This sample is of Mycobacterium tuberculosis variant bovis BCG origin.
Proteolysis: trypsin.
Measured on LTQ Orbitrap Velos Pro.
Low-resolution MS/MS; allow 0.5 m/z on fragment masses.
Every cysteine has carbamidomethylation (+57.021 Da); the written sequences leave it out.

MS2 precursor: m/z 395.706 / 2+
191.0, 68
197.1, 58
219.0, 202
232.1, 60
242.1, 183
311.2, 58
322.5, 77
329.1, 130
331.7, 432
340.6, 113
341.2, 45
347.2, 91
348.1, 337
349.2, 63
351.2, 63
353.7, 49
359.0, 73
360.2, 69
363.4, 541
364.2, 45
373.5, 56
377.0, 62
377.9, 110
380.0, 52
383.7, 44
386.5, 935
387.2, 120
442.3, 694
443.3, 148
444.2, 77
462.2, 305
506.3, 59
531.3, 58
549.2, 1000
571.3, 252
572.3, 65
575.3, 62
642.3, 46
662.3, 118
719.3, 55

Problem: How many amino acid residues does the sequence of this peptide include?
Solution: Number of residues: 8.

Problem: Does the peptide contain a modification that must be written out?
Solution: No reportable modification.

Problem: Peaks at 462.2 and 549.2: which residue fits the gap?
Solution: The peaks are 87.0 apart, matching serine (S) with residue mass 87.0.

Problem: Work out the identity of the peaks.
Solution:
- y3, 347.2
- y4, 462.2
- y5, 549.2
- y6, 662.3
- y6^2, 331.7
- y7, 719.3
- b3, 242.1
- b4, 329.1
- y5-18, 531.3
- b4-18, 311.2
- parent-18^2, 386.5

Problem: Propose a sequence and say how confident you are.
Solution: {"AGLSDTAR": 0.99}